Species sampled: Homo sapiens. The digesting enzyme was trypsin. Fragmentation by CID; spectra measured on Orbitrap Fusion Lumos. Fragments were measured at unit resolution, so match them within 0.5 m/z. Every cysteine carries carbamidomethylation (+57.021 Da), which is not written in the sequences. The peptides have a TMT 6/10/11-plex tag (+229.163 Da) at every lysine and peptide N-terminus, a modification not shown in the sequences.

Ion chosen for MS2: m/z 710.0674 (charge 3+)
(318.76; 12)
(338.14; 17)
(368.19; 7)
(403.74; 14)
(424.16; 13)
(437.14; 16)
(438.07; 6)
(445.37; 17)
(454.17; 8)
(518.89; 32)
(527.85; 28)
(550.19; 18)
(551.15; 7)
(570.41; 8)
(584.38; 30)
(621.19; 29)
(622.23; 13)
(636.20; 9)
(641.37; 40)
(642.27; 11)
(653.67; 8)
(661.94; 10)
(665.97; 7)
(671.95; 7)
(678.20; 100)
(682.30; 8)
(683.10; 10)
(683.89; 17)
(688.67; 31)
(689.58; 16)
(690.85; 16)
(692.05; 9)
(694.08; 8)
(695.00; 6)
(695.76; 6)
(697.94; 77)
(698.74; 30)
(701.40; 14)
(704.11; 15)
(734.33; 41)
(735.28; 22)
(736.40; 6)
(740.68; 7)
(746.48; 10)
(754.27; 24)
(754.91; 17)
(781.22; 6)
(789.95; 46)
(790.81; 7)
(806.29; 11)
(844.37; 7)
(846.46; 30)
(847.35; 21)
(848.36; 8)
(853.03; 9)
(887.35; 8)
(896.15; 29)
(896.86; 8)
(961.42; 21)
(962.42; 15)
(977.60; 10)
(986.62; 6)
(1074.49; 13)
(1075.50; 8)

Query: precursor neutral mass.
2127.180 Da, from (m/z − 1.00728) × 3.

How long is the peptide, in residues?
17 residues in total.

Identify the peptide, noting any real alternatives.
{"GHPDVATM(ox)LNILALVYR": "99%"}

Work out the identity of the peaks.
697.94  b11^2
789.95  b13^2
734.33  y6
641.37  b10^2
518.89  b8-H2O^2
584.38  b9^2
846.46  b14^2
621.19  y5
896.15  b15^2
527.85  b8^2
754.27  b12^2
961.42  y8
550.19  y4
338.14  y2
437.14  y3
962.42  y8 13C
704.11  precursor-H2O^3
403.74  b6^2
1074.49  y9
424.16  b2
622.23  y5 13C
318.76  b4^2
806.29  b6
661.94  y11^2
977.60  b16^2
636.20  b4
853.03  y15^2
1075.50  y9 13C
454.17  b7^2
551.15  y4 13C
438.07  y3 13C

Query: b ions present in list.
b2, b4, b6, b7, b8, b9, b10, b11, b12, b13, b14, b15 and b16.

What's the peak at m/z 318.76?
m/z 318.76 represents b4^2, namely the first 4 residues (GHPD), charge 2+.